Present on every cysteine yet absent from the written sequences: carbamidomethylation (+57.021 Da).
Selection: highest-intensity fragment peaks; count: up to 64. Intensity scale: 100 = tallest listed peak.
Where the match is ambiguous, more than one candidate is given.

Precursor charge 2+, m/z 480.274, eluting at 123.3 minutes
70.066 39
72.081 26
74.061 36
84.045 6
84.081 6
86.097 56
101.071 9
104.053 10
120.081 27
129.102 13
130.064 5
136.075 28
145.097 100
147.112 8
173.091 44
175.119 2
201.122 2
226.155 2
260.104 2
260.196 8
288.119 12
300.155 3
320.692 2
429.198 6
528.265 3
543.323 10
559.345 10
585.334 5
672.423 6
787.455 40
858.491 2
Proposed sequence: TADLAEVLK
Reliability: secure, 99%
Competing matches: none found
Modified residues: none
Explained intensity: 72%
Backbone bonds with an ion: 6 of 8
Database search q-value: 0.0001
From protein: Ribosomal RNA small subunit methyltransferase H (rsmH, Q88N84)
Position in protein: 184-192
Protein's organism: Pseudomonas putida
Stretches of unproven order: A5-V7
Peak assignments: 147.112: y1; 260.196: y2; 559.345: y5; 672.423: y6; 787.455: y7; 858.491: y8; 173.091: b2; 288.119: b3; 129.102: y1-18; 74.061: a1; 145.097: a2; 300.155: int(ADL); 429.198: int(DLAE); 72.081: immonium V; 84.045: immonium E-18; 84.081: immonium K-17; 86.097: immonium L/I

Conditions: Taxonomy: Pseudomonas putida KT2440. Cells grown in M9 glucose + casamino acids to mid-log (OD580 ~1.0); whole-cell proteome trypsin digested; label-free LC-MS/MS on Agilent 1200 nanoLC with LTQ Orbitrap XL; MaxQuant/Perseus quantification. The sample: strain: PaW85 (KT2440 isogenic); material: whole cells; genotype: wild type; medium: M9 glucose + casamino acids; time: mid-log phase. Proteolysis was carried out with trypsin. Instrument for these spectra: LTQ Orbitrap XL.